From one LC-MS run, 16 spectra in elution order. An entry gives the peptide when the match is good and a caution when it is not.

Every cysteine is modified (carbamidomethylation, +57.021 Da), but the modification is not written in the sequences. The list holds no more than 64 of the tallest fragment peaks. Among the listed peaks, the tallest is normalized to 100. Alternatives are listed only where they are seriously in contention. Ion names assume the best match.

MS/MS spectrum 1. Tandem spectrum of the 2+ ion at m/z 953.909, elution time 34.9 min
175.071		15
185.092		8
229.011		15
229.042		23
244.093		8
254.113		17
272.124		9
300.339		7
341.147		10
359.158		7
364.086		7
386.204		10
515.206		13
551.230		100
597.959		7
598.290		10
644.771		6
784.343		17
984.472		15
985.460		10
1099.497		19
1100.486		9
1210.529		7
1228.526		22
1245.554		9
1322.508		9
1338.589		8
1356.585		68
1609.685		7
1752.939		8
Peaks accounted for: [(175.07, "y2-H2O"), (185.09, "internal PS"), (254.11, "internal PSS-H2O"), (272.12, "internal PSS"), (359.16, "internal PSSS"), (386.20, "b4"), (551.23, "y6"), (598.29, "b6"), (784.34, "b8"), (984.47, "b10"), (1099.50, "b11"), (1210.53, "b12-H2O"), (1228.53, "b12"), (1338.59, "b13-H2O"), (1356.59, "b13"), (1609.69, "b16-H2O")]
Best match: KAGEPDGESLDEQPSSSSS
Confidence: 90%
Molecular formula: C75H119N21O37 | Explained intensity: 71% | Source protein: Cdc42 effector protein 4 (CDC42EP4, Q9H3Q1)

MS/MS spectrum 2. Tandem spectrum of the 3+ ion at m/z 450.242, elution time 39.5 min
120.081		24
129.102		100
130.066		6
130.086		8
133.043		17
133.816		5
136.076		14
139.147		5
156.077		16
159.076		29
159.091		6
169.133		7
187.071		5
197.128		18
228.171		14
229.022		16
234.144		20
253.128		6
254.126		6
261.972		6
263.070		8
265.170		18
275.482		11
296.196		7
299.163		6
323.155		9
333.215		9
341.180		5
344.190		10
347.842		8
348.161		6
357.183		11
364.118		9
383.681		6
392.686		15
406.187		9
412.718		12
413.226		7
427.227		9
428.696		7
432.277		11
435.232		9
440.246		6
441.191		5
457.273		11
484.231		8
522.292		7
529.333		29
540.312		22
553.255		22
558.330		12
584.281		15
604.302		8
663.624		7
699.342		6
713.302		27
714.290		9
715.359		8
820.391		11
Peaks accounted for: [(120.08, "b2-H2O(2+)"), (234.14, "y2"), (265.17, "y5(2+)"), (296.20, "internal PVV"), (333.22, "y3"), (344.19, "b3"), (364.12, "internal TM(+15.99)D"), (432.28, "y4"), (440.25, "b4-NH3"), (457.27, "b4"), (529.33, "y5"), (540.31, "b5-H2O"), (558.33, "b5"), (820.39, "b7")]
Best match: KQSLTM(+15.99)DPVVKS
Confidence: 99%
Molecular formula: C57H101N15O20S | Explained intensity: 27% | Source protein: Heat shock 70 kDa protein 4 (HSPA4, P34932)

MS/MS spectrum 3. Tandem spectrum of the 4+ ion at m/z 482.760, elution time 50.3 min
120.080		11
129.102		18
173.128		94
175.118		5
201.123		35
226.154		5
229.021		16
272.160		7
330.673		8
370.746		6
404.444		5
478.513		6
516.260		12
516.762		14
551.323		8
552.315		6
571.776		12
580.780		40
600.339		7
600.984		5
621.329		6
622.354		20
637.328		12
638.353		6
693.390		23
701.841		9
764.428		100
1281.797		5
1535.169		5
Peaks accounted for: [(175.12, "y1"), (330.67, "y5(2+)"), (516.26, "y8(2+)"), (516.76, "y8(2+) M+1"), (571.78, "y9-H2O(2+)"), (580.78, "y9(2+)"), (637.33, "y10(2+)"), (638.35, "b5-NH3"), (701.84, "y11(2+)")]
Best match: KRLQEIEELEREAER
Confidence: 90%
Molecular formula: C80H138N26O29 | Explained intensity: 23% | Source protein: SRSF protein kinase 2 (SRPK2, P78362)

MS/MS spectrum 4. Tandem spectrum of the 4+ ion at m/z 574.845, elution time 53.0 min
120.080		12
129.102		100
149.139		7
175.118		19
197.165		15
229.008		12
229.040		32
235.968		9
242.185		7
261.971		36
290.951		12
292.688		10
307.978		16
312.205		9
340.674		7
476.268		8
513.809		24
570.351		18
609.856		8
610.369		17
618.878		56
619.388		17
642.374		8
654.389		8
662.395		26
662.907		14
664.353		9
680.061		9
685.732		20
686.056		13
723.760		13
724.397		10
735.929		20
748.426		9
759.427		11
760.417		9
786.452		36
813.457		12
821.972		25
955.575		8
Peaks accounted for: [(120.08, "imm F"), (175.12, "y1"), (242.19, "b2"), (292.69, "y4(2+)"), (513.81, "y8(2+)"), (570.35, "y9(2+)"), (610.37, "y10-NH3(2+)"), (618.88, "y10(2+)"), (662.40, "y11(2+)"), (685.73, "y18(3+)"), (735.93, "b14(2+)"), (786.45, "y13(2+)"), (813.46, "y14-NH3(2+)"), (821.97, "y14(2+)"), (955.58, "b9-H2O")]
Best match: KILGNKATFSPIVTLEPRRR
Confidence: 99%
Molecular formula: C103H178N32O27 | Explained intensity: 44% | Source protein: Ankyrin-2 (ANK2, Q01484)

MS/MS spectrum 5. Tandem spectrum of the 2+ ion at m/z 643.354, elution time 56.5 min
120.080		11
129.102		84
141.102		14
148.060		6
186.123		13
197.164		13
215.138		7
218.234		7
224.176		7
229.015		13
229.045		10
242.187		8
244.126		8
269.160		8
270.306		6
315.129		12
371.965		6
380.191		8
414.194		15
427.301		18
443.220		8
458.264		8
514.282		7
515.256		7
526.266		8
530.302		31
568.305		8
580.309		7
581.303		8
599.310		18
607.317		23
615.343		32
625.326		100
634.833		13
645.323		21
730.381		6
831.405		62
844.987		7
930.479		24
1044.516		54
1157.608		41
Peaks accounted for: [(224.18, "b2-H2O"), (242.19, "b2"), (530.30, "y5"), (634.83, "prec-NH3(2+)"), (645.32, "y6"), (831.41, "y7"), (930.48, "y8"), (1044.52, "y9"), (1157.61, "y10")]
Best match: KLNVWDIGGQR
Confidence: 99%
Molecular formula: C57H92N18O16 | Explained intensity: 34% | Source protein: ADP-ribosylation factor-like protein 3 (ARL3, P36405)

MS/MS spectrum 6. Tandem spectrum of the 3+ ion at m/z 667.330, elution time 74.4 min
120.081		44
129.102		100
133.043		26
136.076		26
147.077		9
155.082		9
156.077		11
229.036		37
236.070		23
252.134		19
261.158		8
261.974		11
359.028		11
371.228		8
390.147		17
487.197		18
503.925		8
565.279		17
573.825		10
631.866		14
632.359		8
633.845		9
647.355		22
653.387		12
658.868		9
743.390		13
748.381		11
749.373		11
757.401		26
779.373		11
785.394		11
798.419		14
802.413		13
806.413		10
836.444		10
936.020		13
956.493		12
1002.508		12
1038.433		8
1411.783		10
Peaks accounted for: [(120.08, "imm F"), (133.04, "imm C(cam)"), (136.08, "imm Y"), (236.07, "y2"), (252.13, "internal GPP"), (390.15, "y4"), (487.20, "y5"), (565.28, "b5"), (573.83, "b11(2+)"), (647.36, "b12(2+)"), (748.38, "b14-H2O(2+)"), (749.37, "b7"), (757.40, "b14(2+)")]
Best match: KFGMTPSKGVLFYGPPGCG
Confidence: 90%
Molecular formula: C92H138N22O24S2 | Explained intensity: 40% | Source protein: Transitional endoplasmic reticulum ATPase (VCP, P55072)

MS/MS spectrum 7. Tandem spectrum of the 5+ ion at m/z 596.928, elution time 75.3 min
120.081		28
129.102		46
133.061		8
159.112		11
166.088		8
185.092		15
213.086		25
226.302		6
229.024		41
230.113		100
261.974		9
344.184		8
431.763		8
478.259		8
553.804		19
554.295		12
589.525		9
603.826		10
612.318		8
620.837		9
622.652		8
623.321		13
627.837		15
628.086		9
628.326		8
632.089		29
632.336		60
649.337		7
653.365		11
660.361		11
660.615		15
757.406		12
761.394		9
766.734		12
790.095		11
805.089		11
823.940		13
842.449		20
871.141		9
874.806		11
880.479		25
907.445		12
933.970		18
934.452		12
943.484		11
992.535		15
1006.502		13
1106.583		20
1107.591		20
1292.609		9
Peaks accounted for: [(133.06, "y1"), (213.09, "y2-NH3"), (230.11, "y2"), (628.33, "internal PSKLDS"), (766.73, "b20(3+)"), (823.94, "b14(2+)"), (842.45, "b22(3+)"), (1106.58, "b9"), (1107.59, "b9 M+1")]
Best match: KIRYESLTDPSKLDSGKELHINLIPN
Confidence: 60%

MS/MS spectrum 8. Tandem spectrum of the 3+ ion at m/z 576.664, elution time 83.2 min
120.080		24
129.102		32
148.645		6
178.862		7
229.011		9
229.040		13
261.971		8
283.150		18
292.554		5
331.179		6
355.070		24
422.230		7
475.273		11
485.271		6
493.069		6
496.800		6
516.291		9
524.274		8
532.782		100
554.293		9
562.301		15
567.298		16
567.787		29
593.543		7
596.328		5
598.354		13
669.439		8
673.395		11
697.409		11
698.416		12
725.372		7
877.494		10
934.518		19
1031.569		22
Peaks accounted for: [(120.08, "imm F"), (485.27, "b5"), (516.29, "y11(2+)"), (598.35, "b6"), (673.40, "y7"), (698.42, "y15-H2O(2+)"), (877.49, "y9"), (934.52, "y10"), (1031.57, "y11")]
Best match: KADGILVPGGFGIRGTLG
Confidence: 90%
Molecular formula: C78H130N22O22 | Explained intensity: 26% | Source protein: CTP synthase 2 (CTPS2, Q9NRF8)

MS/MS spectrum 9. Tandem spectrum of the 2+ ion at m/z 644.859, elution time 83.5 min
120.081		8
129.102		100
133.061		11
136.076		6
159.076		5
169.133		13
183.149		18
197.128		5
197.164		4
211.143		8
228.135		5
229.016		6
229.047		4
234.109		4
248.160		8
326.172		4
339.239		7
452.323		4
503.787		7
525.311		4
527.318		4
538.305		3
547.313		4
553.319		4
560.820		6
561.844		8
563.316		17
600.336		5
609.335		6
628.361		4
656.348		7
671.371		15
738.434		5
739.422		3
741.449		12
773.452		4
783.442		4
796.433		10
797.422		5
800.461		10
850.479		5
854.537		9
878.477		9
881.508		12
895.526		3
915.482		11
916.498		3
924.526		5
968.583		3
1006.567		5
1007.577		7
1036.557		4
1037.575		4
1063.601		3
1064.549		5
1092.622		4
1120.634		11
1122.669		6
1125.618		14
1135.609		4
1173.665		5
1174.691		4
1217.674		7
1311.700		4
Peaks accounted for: [(133.06, "y1"), (234.11, "y2"), (527.32, "b5"), (628.36, "b6"), (741.45, "b7"), (854.54, "b8"), (968.58, "b9")]
Best match: KGDILTLLNSTN
Confidence: 90%
Molecular formula: C55H97N15O20 | Explained intensity: 9% | Source protein: Spectrin alpha chain, non-erythrocytic 1 (SPTAN1, Q13813)

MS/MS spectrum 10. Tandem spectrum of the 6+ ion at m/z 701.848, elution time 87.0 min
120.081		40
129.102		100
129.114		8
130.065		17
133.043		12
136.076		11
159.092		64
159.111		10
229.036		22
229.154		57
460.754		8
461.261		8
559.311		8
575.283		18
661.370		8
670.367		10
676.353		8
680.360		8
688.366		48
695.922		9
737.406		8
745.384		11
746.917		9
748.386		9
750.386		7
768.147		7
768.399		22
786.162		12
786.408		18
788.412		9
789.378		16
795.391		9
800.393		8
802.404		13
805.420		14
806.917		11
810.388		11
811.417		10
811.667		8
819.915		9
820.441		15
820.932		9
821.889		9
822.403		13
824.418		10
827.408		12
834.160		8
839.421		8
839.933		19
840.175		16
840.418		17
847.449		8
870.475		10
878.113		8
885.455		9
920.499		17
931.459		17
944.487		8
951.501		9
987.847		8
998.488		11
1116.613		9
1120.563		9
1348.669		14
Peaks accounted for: [(120.08, "imm F"), (129.11, "imm R"), (133.04, "imm C(cam)"), (159.09, "imm W"), (229.15, "y2"), (575.28, "b5"), (670.37, "b6-H2O"), (688.37, "b6"), (788.41, "y13(2+)"), (931.46, "b8"), (1348.67, "y11")]
Best match: KFSPDLWGVSVCTVDGQRHSTGDTKVPFCLQSCVKPL
Confidence: 60%

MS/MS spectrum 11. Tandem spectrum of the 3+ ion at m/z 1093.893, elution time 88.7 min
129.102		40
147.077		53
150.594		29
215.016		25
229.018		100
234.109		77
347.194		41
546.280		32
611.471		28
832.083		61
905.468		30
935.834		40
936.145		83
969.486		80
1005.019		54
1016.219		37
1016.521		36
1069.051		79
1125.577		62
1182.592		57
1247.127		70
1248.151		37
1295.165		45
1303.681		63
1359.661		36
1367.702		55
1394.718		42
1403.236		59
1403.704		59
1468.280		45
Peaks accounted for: [(147.08, "y1"), (234.11, "y2"), (347.19, "y3"), (546.28, "y5"), (905.47, "b17(2+)"), (969.49, "b18(2+)"), (1005.02, "b19(2+)"), (1069.05, "b20(2+)"), (1125.58, "b21(2+)"), (1182.59, "b22(2+)"), (1247.13, "b23(2+)"), (1295.17, "b24-NH3(2+)"), (1303.68, "b24(2+)"), (1367.70, "b25(2+)"), (1394.72, "b26-NH3(2+)"), (1403.24, "b26(2+)")]
Best match: KAVQAQGGESQQEAQRLQAQLNELQAQLSQ
Confidence: 90%
Molecular formula: C135H227N45O50 | Explained intensity: 58% | Source protein: Nuclear mitotic apparatus protein 1 (NUMA1, Q14980)

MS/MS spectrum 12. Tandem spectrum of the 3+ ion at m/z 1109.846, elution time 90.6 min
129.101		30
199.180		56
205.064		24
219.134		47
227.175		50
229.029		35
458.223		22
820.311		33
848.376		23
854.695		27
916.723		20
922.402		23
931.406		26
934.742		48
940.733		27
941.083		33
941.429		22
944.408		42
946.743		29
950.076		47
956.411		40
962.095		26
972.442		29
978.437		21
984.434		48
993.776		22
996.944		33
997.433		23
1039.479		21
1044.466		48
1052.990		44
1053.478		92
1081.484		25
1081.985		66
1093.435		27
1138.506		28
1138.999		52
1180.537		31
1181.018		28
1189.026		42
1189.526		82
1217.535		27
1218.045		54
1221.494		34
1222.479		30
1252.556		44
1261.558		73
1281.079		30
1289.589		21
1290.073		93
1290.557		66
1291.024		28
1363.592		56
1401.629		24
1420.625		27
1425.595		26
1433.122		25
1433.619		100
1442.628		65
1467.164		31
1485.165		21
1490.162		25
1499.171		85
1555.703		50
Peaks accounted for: [(219.13, "y2"), (458.22, "b4"), (820.31, "b7"), (944.41, "b16-NH3(2+)"), (1044.47, "b18-NH3(2+)"), (1052.99, "b18(2+)"), (1081.48, "b19(2+)"), (1093.44, "b9"), (1138.51, "b21(2+)"), (1139.00, "b21(2+) M+1"), (1180.54, "b22-NH3(2+)"), (1189.03, "b22(2+)"), (1189.53, "b22(2+) M+1"), (1217.54, "b23(2+)"), (1218.05, "b23(2+) M+1"), (1221.49, "b10"), (1252.56, "b24-NH3(2+)"), (1281.08, "b25-NH3(2+)"), (1289.59, "b25(2+)"), (1425.60, "b12"), (1433.12, "b28-H2O(2+)"), (1433.62, "b28-NH3(2+)"), (1490.16, "b29-NH3(2+)")]
Best match: KEAESCDCLQGFQLTHSLGGGTGSGM(+15.99)GTLLIS
Confidence: 80%
Alternatives: KEAESCDCLQGFQLTHSLGGGTGSGM(+15.99)GTLLLS (5%)

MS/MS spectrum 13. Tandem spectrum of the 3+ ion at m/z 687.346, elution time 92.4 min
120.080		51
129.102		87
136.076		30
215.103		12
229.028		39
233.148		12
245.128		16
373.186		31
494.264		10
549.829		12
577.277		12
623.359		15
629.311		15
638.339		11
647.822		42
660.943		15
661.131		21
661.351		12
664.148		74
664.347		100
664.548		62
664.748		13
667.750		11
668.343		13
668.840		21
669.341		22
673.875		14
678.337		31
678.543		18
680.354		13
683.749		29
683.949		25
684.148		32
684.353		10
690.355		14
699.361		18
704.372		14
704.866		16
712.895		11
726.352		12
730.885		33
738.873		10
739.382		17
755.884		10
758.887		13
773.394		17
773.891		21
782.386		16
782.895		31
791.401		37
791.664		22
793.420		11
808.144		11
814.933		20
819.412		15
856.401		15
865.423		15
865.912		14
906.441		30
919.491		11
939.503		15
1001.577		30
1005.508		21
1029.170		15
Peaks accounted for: [(120.08, "imm F"), (233.15, "y2"), (647.82, "b11(2+)"), (704.37, "b12(2+)"), (738.87, "b13-H2O(2+)"), (739.38, "b13-NH3(2+)"), (782.39, "b14-H2O(2+)"), (782.90, "b14-NH3(2+)"), (791.40, "b14(2+)"), (856.40, "b15-NH3(2+)"), (939.50, "b8")]
Best match: KGETKTFFPEEISSM(+15.99)VLT
Confidence: 90%
Molecular formula: C92H146N20O31S | Explained intensity: 18% | Source protein: Heat shock-related 70 kDa protein 2 (HSPA2, P54652)

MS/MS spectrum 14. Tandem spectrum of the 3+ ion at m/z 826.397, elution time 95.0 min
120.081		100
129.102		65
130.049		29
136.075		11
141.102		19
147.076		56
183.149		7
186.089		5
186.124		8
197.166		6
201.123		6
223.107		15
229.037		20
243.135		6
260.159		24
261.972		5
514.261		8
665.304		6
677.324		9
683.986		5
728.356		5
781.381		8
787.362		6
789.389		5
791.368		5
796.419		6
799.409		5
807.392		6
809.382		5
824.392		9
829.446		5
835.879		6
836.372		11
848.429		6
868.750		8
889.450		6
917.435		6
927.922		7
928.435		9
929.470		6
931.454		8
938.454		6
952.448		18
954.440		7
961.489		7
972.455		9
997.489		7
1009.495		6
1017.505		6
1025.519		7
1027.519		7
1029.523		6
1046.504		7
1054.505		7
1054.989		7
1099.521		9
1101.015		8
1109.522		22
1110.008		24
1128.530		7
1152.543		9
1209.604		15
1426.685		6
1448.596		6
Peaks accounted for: [(120.08, "imm F"), (130.05, "y1-NH3"), (136.08, "imm Y"), (147.08, "y1"), (243.14, "y2-NH3"), (260.16, "y2"), (514.26, "b5"), (677.32, "b6"), (824.39, "b7"), (952.45, "b8"), (1029.52, "y9"), (1099.52, "b9"), (1109.52, "b19(2+)")]
Best match: KENAAYFQFFSDVREAEGQLQ
Confidence: 90%
Molecular formula: C111H161N29O36 | Explained intensity: 40% | Source protein: Plectin (PLEC, Q15149)

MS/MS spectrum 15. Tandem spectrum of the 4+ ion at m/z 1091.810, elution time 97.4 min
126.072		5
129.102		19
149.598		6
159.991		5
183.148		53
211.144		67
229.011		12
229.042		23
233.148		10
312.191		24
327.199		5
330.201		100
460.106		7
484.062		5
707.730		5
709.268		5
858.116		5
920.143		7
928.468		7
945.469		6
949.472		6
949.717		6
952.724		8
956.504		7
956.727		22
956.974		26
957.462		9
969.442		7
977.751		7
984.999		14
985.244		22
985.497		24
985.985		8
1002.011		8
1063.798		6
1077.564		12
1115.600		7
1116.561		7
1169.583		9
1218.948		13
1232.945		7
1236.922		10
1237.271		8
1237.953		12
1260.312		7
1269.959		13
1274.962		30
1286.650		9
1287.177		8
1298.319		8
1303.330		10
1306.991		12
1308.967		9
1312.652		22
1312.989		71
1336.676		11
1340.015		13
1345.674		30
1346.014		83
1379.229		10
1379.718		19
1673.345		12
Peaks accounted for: [(233.15, "y2"), (312.19, "y3-H2O"), (327.20, "internal NLV"), (330.20, "y3"), (1002.01, "b17(2+)"), (1274.96, "b33(3+)"), (1286.65, "b22(2+)"), (1298.32, "y34(3+)"), (1312.65, "b34(3+)"), (1312.99, "b34(3+) M+1"), (1345.67, "b35(3+)"), (1346.01, "b35(3+) M+1")]
Best match: KTLEQQENFAEVARSRDVEVLEGKPIYVDCFGNLVPLT
Confidence: 60%

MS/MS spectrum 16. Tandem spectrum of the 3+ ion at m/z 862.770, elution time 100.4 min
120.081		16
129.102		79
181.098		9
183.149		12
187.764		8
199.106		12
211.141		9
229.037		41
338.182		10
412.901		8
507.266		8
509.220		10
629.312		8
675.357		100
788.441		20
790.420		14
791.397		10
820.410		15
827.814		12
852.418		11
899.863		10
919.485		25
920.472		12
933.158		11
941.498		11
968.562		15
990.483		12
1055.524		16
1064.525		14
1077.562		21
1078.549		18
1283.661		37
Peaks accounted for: [(120.08, "b2-H2O(2+)"), (338.18, "y6(2+)"), (507.27, "y4"), (675.36, "y6"), (788.44, "y7"), (919.49, "y8"), (1055.52, "b9"), (1077.56, "y10"), (1283.66, "b11")]
Best match: KQLENVLDDLDPESAMLPAGFRQ
Confidence: 90%
Molecular formula: C112H180N30O38S | Explained intensity: 41% | Source protein: Tropomodulin-2 (TMOD2, Q9NZR1)

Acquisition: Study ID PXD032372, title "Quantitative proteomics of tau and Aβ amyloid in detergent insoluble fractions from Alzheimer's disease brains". Sample origin: Homo sapiens. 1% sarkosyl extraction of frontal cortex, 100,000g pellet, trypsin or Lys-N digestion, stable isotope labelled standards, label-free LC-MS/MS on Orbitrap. Experimental condition: material: frontal cortex; clinical group: Alzheimer's disease. Proteins were proteolysed with Lys-N. Recorded with HCD fragmentation (instrument: Orbitrap Eclipse).